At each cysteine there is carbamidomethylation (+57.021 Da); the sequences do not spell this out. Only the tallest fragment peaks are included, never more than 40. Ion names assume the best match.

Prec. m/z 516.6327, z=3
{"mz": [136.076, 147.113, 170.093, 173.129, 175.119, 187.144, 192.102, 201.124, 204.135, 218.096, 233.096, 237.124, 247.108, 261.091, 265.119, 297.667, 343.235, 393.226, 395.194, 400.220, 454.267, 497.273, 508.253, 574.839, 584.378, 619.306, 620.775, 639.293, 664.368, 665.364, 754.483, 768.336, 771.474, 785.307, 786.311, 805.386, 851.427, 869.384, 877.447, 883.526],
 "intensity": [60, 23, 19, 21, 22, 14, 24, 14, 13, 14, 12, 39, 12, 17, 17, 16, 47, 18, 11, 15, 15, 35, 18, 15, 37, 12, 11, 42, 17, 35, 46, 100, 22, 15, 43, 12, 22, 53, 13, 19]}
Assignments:
y1 +K	147.11
y3 +PV	343.24
y5 +LQ	584.38
y7 +GL	754.48
y8 +E	883.53
y11²⁺ +PPA	574.84
b4	400.22
b5 +P	497.27
b6²⁺ +P	297.67
b7 +A	665.36
b9 +EG	851.43
y4-NH3	454.27
b4-NH3²⁺	192.10
int. AEPP	395.19
Peptide matches:
  AKAEPPAEGLLQPVK [almost certain, 99%]
Modifications: none | Monoisotopic mass: 1546.8719 Da | Neutral mass: 1546.876 Da
Looks chimeric with: YTEMDFAR, 2+, precursor 516.73. Ions: y1 175.12, b2 265.12, y3 393.23, y4 508.25, y5 639.29, y6 768.34, y7 869.38

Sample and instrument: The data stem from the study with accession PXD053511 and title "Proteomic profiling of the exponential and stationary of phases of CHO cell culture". Derived from Cricetulus griseus. Experimental condition: strain: CHO-K1GS (non-antibody producing); material: cell pellet; medium: CD FortiCHO with 4 mM L-glutamine; treatment: cycloheximide before harvest; dose: 100 µg/ml for 5 min; time: 96 h (exponential phase). The peptides come from proteins digested with trypsin. The instrument in this experiment was Orbitrap Eclipse; ions were fragmented by HCD.